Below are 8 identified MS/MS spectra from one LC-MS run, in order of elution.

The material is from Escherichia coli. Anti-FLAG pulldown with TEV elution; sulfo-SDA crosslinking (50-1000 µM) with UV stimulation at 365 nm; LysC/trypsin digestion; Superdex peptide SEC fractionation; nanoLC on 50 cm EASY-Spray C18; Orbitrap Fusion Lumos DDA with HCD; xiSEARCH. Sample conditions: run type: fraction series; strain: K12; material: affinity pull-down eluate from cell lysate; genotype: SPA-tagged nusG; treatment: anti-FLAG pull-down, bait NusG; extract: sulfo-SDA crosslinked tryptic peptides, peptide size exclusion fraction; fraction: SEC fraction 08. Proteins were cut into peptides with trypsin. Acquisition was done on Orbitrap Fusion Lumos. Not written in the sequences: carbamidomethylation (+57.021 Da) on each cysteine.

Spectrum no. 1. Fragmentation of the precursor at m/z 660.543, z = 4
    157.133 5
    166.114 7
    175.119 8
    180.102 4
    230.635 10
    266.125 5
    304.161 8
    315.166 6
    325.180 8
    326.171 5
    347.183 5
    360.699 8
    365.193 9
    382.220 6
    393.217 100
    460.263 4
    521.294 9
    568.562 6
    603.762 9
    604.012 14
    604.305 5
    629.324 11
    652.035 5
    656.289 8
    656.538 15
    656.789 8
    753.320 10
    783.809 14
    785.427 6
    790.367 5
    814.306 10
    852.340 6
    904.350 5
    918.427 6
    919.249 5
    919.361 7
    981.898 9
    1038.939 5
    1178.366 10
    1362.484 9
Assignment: LNHQAISATHCCECGDPIDERR, very likely, 90%
Modified residues: only the fixed ones
Peak identities:
* 166.114 = y(2)^2
* 175.119 = y(1)
* 230.635 = y(3)^2
* 266.125 = internal-HQ
* 326.171 = internal-DPI
* 347.183 = b(3)-H2O
* 365.193 = b(3)
* 393.217 = y(6)^2
* 460.263 = y(3)
* 568.562 = y(13)^3
* 603.762 = y(20)^4
* 604.012 = y(20)^4 13C
* 656.289 = p-NH3^4
* 656.538 = p-NH3^4 13C
* 656.789 = p-NH3^4 13C2
* 753.320 = b(13)-NH3^2
* 783.809 = y(12)^2
* 785.427 = y(6)
* 852.340 = y(13)^2
* 919.361 = b(16)-NH3^2
* 981.898 = y(16)^2

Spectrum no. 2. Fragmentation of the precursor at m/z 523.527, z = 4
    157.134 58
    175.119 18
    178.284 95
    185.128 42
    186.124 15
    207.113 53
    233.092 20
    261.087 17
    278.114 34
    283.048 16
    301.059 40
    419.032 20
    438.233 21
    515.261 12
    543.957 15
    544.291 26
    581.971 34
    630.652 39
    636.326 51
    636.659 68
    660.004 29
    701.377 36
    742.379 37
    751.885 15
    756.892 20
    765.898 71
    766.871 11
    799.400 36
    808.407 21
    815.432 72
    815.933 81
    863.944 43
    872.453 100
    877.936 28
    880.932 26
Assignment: IAYNVEAARVEQRTDLDK, very likely, 90%
Modified residues: none
Peak identities:
* 157.134 = a(2)
* 185.128 = b(2)
* 278.114 = internal-YN
* 438.233 = y(7)^2
* 515.261 = internal-EQRT
* 543.957 = y(14)^3
* 544.291 = y(14)^3 13C
* 581.971 = y(15)^3
* 636.326 = y(16)^3
* 636.659 = y(16)^3 13C
* 660.004 = y(17)^3
* 701.377 = y(12)^2
* 742.379 = b(13)-NH3^2
* 756.892 = y(13)-H2O^2
* 765.898 = y(13)^2
* 815.432 = y(14)^2
* 815.933 = y(14)^2 13C
* 863.944 = y(15)-NH3^2
* 872.453 = y(15)^2

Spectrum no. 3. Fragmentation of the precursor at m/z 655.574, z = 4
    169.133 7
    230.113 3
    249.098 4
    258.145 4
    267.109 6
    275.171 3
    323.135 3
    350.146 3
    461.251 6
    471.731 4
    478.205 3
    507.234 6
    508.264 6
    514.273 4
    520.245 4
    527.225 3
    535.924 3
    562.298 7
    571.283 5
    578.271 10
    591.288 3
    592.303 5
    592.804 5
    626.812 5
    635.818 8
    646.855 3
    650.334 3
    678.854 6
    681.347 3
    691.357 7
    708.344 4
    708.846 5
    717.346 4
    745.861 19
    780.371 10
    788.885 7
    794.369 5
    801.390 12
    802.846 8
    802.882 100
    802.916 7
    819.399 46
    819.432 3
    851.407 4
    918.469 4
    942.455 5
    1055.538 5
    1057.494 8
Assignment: DEGLRPHHIQSYGNPVEQTWQK, near certain, 99%
Modified residues: none
Peak identities:
* 230.113 = internal-QT
* 258.145 = y(2)-NH3
* 275.171 = y(2)
* 461.251 = y(3)
* 471.731 = b(8)^2
* 508.264 = y(8)^2
* 562.298 = y(4)
* 571.283 = b(5)
* 592.303 = b(10)^2
* 592.804 = b(10)^2 13C
* 626.812 = b(11)-H2O^2
* 635.818 = b(11)^2
* 708.344 = b(12)-H2O^2
* 708.846 = b(12)-H2O^2 13C
* 717.346 = b(12)^2
* 745.861 = b(13)^2
* 794.369 = b(14)-NH3^2
* 801.390 = y(6)-H2O
* 802.882 = b(14)^2
* 819.399 = y(6)
* 851.407 = b(15)^2
* 918.469 = y(7)
* 942.455 = b(8)
* 1055.538 = b(9)

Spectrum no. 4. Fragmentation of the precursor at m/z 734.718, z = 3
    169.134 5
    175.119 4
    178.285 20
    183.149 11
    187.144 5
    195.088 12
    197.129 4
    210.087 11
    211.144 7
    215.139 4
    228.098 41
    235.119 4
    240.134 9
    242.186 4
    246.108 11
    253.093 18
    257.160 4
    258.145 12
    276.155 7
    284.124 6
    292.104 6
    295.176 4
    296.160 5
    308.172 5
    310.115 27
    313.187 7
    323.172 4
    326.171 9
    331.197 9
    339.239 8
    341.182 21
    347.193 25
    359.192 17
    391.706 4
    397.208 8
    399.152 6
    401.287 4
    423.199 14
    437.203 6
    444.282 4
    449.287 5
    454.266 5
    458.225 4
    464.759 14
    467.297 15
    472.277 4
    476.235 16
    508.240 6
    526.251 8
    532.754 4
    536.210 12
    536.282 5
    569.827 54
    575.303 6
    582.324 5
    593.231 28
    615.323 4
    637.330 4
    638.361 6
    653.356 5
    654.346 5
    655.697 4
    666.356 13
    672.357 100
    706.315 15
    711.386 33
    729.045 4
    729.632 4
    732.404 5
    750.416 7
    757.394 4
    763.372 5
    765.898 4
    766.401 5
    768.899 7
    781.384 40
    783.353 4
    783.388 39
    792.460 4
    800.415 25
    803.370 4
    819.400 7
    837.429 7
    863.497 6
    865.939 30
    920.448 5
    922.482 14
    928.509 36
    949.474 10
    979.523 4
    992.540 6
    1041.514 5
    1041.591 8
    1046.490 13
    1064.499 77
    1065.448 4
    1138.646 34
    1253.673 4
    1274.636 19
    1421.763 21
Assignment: GSTLLGHDPADPLKQPVEAEK, near certain, 99%
Modified residues: none
Peak identities:
* 169.134 = internal-PV-CO
* 183.149 = internal-PL-CO
* 187.144 = internal-TL-CO
* 195.088 = internal-GH
* 197.129 = internal-PV
* 211.144 = internal-PL
* 215.139 = internal-TL
* 228.098 = b(3)-H2O
* 242.186 = internal-LK
* 246.108 = b(3)
* 253.093 = internal-HD
* 257.160 = internal-KQ
* 258.145 = y(2)-H2O
* 276.155 = y(2)
* 284.124 = internal-DPA
* 308.172 = internal-LGH
* 310.115 = internal-GHD
* 326.171 = internal-DPL
* 331.197 = a(4)
* 339.239 = internal-PLK
* 341.182 = b(4)-H2O
* 347.193 = y(3)
* 359.192 = b(4)
* 391.706 = y(7)-H2O^2
* 397.208 = internal-ADPL
* 399.152 = internal-DPAD
* 423.199 = internal-LGHD
* 444.282 = a(5)
* 454.266 = b(5)-H2O
* 458.225 = y(4)-H2O
* 464.759 = y(8)^2
* 467.297 = internal-PLKQ
* 472.277 = b(5)
* 476.235 = y(4)
* 526.251 = internal-PVEAE
* 532.754 = b(11)^2
* 569.827 = y(10)^2
* 575.303 = y(5)
* 638.361 = a(7)
* 654.346 = y(6)-H2O
* 666.356 = b(7)
* 672.357 = y(6)
* 711.386 = y(13)^2
* 729.045 = p-NH3^3
* 763.372 = b(8)-H2O
* 765.898 = b(15)^2
* 766.401 = b(15)^2 13C
* 768.899 = y(14)^2
* 781.384 = b(8)
* 783.388 = y(7)-NH3
* 800.415 = y(7)
* 837.429 = y(15)^2
* 865.939 = y(16)^2
* 922.482 = y(17)^2
* 928.509 = y(8)
* 949.474 = b(10)
* 1041.591 = y(9)
* 1046.490 = b(11)-H2O
* 1064.499 = b(11)
* 1138.646 = y(10)
* 1253.673 = y(11)
* 1274.636 = b(13)
* 1421.763 = y(13)

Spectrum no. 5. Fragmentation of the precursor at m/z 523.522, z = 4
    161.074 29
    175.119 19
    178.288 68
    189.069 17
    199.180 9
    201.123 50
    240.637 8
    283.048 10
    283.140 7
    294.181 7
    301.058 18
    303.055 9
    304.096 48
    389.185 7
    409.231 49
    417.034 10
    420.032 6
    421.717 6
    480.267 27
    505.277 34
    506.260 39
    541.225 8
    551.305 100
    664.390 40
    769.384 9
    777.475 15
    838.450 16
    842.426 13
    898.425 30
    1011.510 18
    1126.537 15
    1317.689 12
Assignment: GMDIGTAKPNAEELLAAPHR, very likely, 90%
Modified residues: none
Peak identities:
* 161.074 = a(2)
* 175.119 = y(1)
* 189.069 = b(2)
* 240.637 = y(4)^2
* 283.140 = internal-PNA
* 304.096 = b(3)
* 409.231 = y(3)
* 480.267 = y(4)
* 541.225 = internal-PNAEE
* 551.305 = y(5)
* 664.390 = y(6)
* 777.475 = y(7)
* 1317.689 = y(12)

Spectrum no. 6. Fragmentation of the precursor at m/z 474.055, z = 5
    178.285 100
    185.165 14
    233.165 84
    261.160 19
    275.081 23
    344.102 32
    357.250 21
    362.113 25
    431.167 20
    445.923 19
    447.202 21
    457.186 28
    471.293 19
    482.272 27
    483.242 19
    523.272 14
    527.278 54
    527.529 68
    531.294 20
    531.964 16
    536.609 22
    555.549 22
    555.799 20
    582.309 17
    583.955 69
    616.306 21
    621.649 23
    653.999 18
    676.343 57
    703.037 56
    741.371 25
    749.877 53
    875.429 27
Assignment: FICDRPLEVRPVEFHNPLK, very likely, 90%
Modified residues: only the fixed ones
Peak identities:
* 233.165 = a(2)
* 261.160 = b(2)
* 357.250 = y(3)
* 445.923 = y(11)^3
* 471.293 = y(4)
* 482.272 = internal-DRPL

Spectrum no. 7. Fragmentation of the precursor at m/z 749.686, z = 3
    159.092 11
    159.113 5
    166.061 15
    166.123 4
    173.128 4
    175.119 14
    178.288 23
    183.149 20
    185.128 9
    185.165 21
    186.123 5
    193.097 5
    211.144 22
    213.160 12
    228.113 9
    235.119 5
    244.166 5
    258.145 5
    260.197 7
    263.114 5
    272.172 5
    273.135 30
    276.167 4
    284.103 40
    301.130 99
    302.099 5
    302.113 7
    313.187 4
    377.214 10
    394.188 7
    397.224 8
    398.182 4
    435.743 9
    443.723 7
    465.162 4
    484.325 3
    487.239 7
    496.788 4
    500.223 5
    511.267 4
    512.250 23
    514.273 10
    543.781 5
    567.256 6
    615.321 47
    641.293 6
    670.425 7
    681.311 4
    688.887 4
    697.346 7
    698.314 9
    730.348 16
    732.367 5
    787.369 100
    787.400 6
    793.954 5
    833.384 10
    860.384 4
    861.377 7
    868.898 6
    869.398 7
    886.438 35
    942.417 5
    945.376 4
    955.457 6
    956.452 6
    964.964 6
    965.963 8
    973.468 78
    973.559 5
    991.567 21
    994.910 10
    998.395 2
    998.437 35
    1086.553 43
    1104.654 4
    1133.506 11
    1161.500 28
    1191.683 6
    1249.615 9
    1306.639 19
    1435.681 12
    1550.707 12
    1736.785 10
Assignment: YHPLWDEGYLSVGDTHTTR, near certain, 99%
Modified residues: none
Peak identities:
* 159.092 = immonium W
* 175.119 = y(1)
* 183.149 = internal-PL-CO
* 211.144 = internal-PL
* 235.119 = internal-HP
* 273.135 = a(2)
* 276.167 = y(2)
* 301.130 = b(2)
* 302.099 = internal-DEG
* 302.113 = internal-WD
* 377.214 = y(3)
* 394.188 = y(7)^2
* 397.224 = internal-PLW
* 398.182 = b(3)
* 443.723 = y(8)^2
* 465.162 = internal-DEGY
* 487.239 = y(9)^2
* 511.267 = b(4)
* 512.250 = internal-PLWD
* 514.273 = y(4)
* 543.781 = y(10)^2
* 615.321 = y(5)
* 641.293 = internal-PLWDE
* 681.311 = b(11)^2
* 697.346 = b(5)
* 698.314 = internal-PLWDEG
* 730.348 = y(6)
* 787.369 = y(7)
* 860.384 = y(15)-NH3^2
* 868.898 = y(15)^2
* 869.398 = y(15)^2 13C
* 886.438 = y(8)
* 955.457 = y(9)-H2O
* 956.452 = y(9)-NH3
* 964.964 = y(17)-H2O^2
* 973.468 = y(9)
* 998.437 = b(8)
* 1086.553 = y(10)
* 1133.506 = a(9)
* 1161.500 = b(9)
* 1249.615 = y(11)
* 1306.639 = y(12)
* 1435.681 = y(13)
* 1550.707 = y(14)
* 1736.785 = y(15)

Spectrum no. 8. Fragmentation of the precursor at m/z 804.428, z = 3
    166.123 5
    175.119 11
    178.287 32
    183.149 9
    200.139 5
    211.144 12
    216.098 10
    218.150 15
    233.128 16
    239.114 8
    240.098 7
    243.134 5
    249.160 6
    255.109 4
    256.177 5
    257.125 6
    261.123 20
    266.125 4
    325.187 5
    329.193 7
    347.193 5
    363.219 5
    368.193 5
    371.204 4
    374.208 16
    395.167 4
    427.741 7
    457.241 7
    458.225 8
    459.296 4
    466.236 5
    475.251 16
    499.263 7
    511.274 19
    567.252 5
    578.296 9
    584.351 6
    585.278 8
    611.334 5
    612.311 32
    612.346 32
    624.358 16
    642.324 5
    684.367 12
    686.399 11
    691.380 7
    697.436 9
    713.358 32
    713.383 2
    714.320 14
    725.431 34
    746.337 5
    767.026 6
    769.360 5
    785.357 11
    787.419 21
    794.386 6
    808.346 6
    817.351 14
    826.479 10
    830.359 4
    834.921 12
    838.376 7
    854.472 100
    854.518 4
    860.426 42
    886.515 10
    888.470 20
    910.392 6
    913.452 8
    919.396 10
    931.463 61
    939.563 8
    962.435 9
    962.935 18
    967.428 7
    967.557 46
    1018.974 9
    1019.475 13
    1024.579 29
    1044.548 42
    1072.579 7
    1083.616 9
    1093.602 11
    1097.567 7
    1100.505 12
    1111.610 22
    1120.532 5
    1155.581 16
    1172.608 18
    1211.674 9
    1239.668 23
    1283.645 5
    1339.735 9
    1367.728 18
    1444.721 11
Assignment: VRDQLLEIGSQQLAFTHQEAK, near certain, 99%
Modified residues: none
Peak identities:
* 200.139 = y(2)-H2O
* 216.098 = internal-SQ
* 218.150 = y(2)
* 239.114 = internal-TH
* 243.134 = internal-LE
* 256.177 = b(2)
* 257.125 = internal-QQ
* 266.125 = internal-HQ
* 347.193 = y(3)
* 363.219 = b(6)^2
* 371.204 = b(3)
* 395.167 = internal-HQE
* 427.741 = b(7)^2
* 457.241 = y(4)-H2O
* 458.225 = y(4)-NH3
* 466.236 = y(8)^2
* 475.251 = y(4)
* 499.263 = b(4)
* 578.296 = y(10)-NH3^2
* 584.351 = a(5)
* 611.334 = b(11)-H2O^2
* 612.311 = y(5)
* 612.346 = b(5)
* 642.324 = y(11)-NH3^2
* 684.367 = b(12)^2
* 697.436 = a(6)
* 713.358 = y(6)
* 725.431 = b(6)
* 826.479 = a(7)
* 834.921 = y(15)-H2O^2
* 854.472 = b(7)
* 860.426 = y(7)
* 913.452 = y(8)-H2O
* 931.463 = y(8)
* 939.563 = a(8)
* 967.557 = b(8)
* 1024.579 = b(9)
* 1044.548 = y(9)
* 1083.616 = a(10)
* 1093.602 = b(10)-H2O
* 1097.567 = b(19)^2
* 1111.610 = b(10)
* 1155.581 = y(10)-NH3
* 1172.608 = y(10)
* 1211.674 = a(11)
* 1239.668 = b(11)
* 1283.645 = y(11)-NH3
* 1339.735 = a(12)
* 1367.728 = b(12)
* 1444.721 = y(13)